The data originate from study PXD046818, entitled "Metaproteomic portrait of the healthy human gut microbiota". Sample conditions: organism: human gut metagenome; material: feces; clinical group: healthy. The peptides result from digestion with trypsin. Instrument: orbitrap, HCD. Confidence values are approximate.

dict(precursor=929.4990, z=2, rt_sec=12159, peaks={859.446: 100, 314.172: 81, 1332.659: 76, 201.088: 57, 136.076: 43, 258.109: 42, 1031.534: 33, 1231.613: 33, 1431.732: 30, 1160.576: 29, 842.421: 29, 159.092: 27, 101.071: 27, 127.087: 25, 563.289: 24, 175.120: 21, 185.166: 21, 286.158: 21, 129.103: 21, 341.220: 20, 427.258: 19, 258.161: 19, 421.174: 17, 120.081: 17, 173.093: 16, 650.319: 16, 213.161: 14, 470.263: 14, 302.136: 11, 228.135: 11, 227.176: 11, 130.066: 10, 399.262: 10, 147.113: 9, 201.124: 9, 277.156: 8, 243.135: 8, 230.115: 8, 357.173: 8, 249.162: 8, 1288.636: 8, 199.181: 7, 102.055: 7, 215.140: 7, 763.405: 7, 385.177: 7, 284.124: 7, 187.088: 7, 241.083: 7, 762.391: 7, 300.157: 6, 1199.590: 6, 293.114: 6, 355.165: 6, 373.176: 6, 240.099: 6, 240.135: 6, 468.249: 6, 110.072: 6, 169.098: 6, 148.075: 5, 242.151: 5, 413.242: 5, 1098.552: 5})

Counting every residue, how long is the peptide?
The peptide has 17 residues.

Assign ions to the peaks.
175.120 → y1
762.391 → y6
859.446 → y7
1031.534 → y9
1160.576 → y10
1231.613 → y11
1332.659 → y12
1431.732 → y13
201.088 → b2
314.172 → b3
427.258 → b4
842.421 → y7-17
173.093 → a2
399.262 → a4
169.098 → internal AP
185.166 → internal LV-28
199.181 → internal LL-28
201.124 → internal VT
213.161 → internal LV
215.140 → internal EL-28
227.176 → internal LL
230.115 → internal TQ
243.135 → internal EL
284.124 → internal TAE-18
302.136 → internal TAE
373.176 → internal AETA
101.071 → imm(Q)
102.055 → imm(E)
120.081 → imm(F)

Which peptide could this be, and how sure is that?
AELLVTAETAPPNFTQR
How sure: 0.90